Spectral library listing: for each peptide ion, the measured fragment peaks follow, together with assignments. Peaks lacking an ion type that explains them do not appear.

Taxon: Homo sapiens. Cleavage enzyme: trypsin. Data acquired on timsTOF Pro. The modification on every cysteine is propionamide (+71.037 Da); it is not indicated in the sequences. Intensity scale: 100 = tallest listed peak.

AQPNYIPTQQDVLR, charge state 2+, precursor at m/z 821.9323
278.115	2	internal-NY
375.168	36	internal-PNY
387.273	2	y3
488.251	24	internal-PNYI
502.300	3	y4
557.245	2	b5-NH3
574.262	9	b5
630.351	5	y5
659.350	7	a6
669.337	5	b6-H2O
670.324	7	b6-NH3
687.347	20	b6
713.866	2	y12-NH3²⁺
722.383	43	y12²⁺
722.884	48	y12²⁺ 13C
956.513	100	y8
1069.600	13	y9
1232.670	4	y10
1443.755	11	y12
Est. probability: 99%

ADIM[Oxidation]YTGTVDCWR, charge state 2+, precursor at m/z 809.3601
261.127	18	internal-IM[Oxidation]
300.157	20	b3
429.184	11	b4-H2O
447.190	41	b4
535.243	31	y3
582.262	7	a5
592.243	7	b5-H2O
610.259	21	b5
650.274	48	y4
650.786	8	y10-H2O²⁺
659.774	19	y10²⁺
711.300	26	b6
716.330	17	y11²⁺
749.342	27	y5
800.849	8	precursor-NH3²⁺
850.391	16	y6
907.408	100	y7
950.428	8	b9-H2O
1008.452	85	y8
1171.519	61	y9
1318.553	7	y10
Est. probability: 99%

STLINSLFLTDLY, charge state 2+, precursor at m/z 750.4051
284.160	95	b3-H2O
302.165	31	b3
330.165	47	internal-LTD
362.209	16	internal-FLT
415.257	71	b4
443.249	19	internal-LTDL
461.275	32	internal-SLFL
462.238	56	internal-NSLF
477.236	79	internal-FLTD
511.293	25	b5-H2O
598.321	21	b6-H2O
616.332	77	b6
711.399	31	b7-H2O
729.411	53	b7
858.474	35	b8-H2O
859.450	47	b8-NH3
876.481	100	b8
971.557	16	b9-H2O
1205.651	16	b11
Est. probability: 99%

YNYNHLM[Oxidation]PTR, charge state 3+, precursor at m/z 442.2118
250.118	15	a2
261.089	8	b2-NH3
278.115	9	b2
353.705	15	y6-CH4SO²⁺
356.196	17	y3-NH3
373.222	62	y3
385.704	15	y6²⁺
415.174	13	internal-YNH
456.258	92	y4-CH4SO
515.749	7	y8-NH3²⁺
520.256	37	y4
529.215	12	internal-NYNH
569.342	100	y5-CH4SO
633.339	49	y5
706.399	55	y6-CH4SO
770.398	17	y6
820.442	39	y7-CH4SO
884.438	8	y7
Est. probability: 99%